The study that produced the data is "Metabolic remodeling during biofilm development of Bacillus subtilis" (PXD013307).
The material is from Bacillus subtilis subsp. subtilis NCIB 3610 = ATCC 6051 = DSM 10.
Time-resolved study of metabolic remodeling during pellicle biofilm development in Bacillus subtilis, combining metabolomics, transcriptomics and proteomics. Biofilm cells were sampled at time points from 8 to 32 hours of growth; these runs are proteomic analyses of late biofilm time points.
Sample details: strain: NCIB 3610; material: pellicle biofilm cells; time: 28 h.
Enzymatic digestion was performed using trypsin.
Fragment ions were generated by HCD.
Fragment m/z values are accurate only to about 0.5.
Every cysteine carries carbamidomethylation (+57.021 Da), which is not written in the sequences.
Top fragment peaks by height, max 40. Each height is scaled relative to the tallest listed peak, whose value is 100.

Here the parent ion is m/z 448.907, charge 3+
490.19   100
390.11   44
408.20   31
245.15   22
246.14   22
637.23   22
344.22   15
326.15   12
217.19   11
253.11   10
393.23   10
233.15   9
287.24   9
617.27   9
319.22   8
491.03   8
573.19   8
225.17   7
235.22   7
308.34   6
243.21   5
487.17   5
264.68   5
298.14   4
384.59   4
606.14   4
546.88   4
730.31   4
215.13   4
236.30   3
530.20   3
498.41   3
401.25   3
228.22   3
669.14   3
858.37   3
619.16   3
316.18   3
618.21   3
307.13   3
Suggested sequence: DHPHQLSELIR, confident, 99%
Modifications: none | Molecular formula: C58H93N19O18 | Calculated mass: 1343.6946 Da | Share of listed intensity explained: 21% | Backbone bonds with an ion: 7 of 10 | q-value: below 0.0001 | Source protein: Purine catabolism regulatory protein (pucR, O32138) | Location: 58-68 | Precursor neutral mass: 1343.699 Da | Residues the ladder does not order: D1-H2, L9-R11
Matched peaks: 225.17 -> a2; 253.11 -> b2; 308.34 -> b5(2+); 401.25 -> y3; 408.20 -> b7(2+); 487.17 -> b4; 498.41 -> y8(2+); 530.20 -> y4; 546.88 -> y9(2+); 617.27 -> y5; 618.21 -> y5 iso1; 730.31 -> y6; 858.37 -> y7